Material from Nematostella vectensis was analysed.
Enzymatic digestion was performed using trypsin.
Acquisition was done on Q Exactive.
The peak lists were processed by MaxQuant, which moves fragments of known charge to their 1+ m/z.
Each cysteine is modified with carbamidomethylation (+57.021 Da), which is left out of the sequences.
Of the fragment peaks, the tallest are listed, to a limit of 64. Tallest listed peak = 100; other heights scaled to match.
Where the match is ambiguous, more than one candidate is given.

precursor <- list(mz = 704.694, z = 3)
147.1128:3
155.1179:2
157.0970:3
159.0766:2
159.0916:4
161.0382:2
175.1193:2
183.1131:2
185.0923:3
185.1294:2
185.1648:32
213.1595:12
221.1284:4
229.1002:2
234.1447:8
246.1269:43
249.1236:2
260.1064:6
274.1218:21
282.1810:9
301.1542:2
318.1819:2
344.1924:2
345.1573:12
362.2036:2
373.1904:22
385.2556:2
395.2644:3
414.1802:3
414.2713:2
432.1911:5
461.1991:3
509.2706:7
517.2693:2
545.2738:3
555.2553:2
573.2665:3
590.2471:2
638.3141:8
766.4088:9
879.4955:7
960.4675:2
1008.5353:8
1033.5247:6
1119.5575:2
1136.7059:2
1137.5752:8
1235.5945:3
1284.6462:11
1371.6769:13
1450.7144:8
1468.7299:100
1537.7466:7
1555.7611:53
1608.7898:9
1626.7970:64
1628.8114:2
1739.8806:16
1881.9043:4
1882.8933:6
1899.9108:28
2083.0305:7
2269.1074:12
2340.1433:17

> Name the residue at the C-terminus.
That is lysine (K).

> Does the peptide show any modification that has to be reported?
No, none to report.

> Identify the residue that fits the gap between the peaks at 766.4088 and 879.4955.
The observed gap, 113.0867, agrees with the residue mass of leucine or isoleucine (L/I), 113.0841.

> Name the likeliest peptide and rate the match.
IVCIASPSFEELKEFQSK (confidence 99%)

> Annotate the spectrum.
147.1128 [y1] | 234.1447 [y2] | 362.2036 [y3] | 509.2706 [y4] | 638.3141 [y5] | 766.4088 [y6] | 879.4955 [y7] | 1008.5353 [y8] | 1137.5752 [y9] | 1284.6462 [y10] | 1371.6769 [y11] | 1468.7299 [y12] | 1555.7611 [y13] | 1626.7970 [y14] | 1739.8806 [y15] | 1899.9108 [y16] | 213.1595 [b2] | 373.1904 [b3] | 344.1924 [y3-H2O] | 1119.5575 [y9-H2O] | 1450.7144 [y12-H2O] | 1537.7466 [y13-H2O] | 1608.7898 [y14-H2O] | 1881.9043 [y16-H2O] | 1882.8933 [y16-NH3] | 185.1648 [a2] | 157.0970 [int. SP-CO] | 159.0766 [int. AS] | 185.0923 [int. SP] | 185.1294 [int. IA] | 246.1269 [int. CI-CO] | 260.1064 [int. VC] | 274.1218 [int. CI] | 345.1573 [int. CIA] | 432.1911 [int. CIAS] | 461.1991 [int. PSFE] | 590.2471 [int. PSFEE]

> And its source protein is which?
Membrane palmitoylated protein 2 (NEMVEDRAFT_v1g116416, A7SFE0), residues 424 to 441; the same sequence is also encoded elsewhere (other genes: 1).

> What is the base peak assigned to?
The peak at m/z 1468.7299 is assigned to y12, which represents the last 12 residues (PSFEELKEFQSK), charge 1+.